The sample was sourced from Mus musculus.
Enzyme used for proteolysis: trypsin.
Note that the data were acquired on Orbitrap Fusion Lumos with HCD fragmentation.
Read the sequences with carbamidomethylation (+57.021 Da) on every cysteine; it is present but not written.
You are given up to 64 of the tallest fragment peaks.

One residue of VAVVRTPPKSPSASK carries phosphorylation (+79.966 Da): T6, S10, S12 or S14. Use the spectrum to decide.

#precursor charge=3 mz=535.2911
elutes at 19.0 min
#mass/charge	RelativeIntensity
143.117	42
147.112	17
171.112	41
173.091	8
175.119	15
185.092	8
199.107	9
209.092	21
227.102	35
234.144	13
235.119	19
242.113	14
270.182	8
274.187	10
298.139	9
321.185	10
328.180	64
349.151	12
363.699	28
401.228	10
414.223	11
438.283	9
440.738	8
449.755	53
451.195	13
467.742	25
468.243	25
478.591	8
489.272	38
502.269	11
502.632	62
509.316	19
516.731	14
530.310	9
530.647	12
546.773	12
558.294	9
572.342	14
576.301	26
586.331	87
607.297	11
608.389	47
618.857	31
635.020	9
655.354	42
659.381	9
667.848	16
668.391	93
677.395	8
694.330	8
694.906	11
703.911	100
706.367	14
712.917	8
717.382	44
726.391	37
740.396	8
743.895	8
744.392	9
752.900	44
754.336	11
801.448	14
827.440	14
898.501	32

Putting the modification on T6 matches y9(2+) at 449.755, y6 at 576.301 and y9 at 898.501; putting it on S10 does not. ion(s): y9(2+) at 449.755, y5 at 489.272 and y9 at 898.501 | fits: T6 | does not fit: S12. y9(2+) at 449.755, y5 at 489.272 and y9 at 898.501: consistent with T6, not with S14. The modification lies on T6, hence VAVVRT(+79.97)PPKSPSASK.

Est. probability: 0.99
Annotated peaks: [(703.911, "y14-98(2+)"), (668.391, "y13-98(2+)"), (502.632, "parent-98(3+)"), (449.755, "y9(2+)"), (608.389, "b6-98"), (717.382, "y13(2+)"), (752.900, "y14(2+)"), (143.117, "a2"), (171.112, "b2"), (489.272, "y5"), (898.501, "y9"), (618.857, "y12-98(2+)"), (576.301, "y6"), (509.316, "b10-98(2+)"), (147.112, "y1"), (667.848, "y12(2+)"), (706.367, "b6"), (801.448, "y8"), (234.144, "y2"), (502.269, "y14(3+)"), (401.228, "y8(2+)"), (744.392, "y14-17(2+)"), (743.895, "y14-18(2+)"), (270.182, "b3"), (185.092, "int(SP)"), (478.591, "y13(3+)")]